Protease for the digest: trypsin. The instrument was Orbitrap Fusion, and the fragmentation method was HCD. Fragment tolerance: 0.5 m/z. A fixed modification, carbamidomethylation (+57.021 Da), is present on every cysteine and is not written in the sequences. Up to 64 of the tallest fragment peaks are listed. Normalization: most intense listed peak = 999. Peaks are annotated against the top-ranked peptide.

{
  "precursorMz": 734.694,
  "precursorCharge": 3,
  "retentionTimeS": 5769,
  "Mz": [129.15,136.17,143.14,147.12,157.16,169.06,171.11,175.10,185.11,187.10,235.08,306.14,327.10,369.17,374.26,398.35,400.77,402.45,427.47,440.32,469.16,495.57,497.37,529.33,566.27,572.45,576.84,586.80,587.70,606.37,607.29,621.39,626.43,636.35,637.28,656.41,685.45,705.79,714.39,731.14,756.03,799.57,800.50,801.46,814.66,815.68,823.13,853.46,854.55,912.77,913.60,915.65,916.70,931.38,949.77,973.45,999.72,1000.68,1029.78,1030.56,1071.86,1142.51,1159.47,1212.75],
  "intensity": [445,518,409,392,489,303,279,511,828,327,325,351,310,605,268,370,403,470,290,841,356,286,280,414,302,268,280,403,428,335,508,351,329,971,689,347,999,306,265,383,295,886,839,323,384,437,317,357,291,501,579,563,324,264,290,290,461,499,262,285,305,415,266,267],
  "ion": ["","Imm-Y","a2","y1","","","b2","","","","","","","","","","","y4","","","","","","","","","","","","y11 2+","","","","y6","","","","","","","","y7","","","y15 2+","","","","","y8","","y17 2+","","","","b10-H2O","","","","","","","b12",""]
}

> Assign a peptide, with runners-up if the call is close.
GLDSSDESISPAMLYAYAAIK (prob. 0.99)

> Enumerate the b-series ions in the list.
b2 and b12.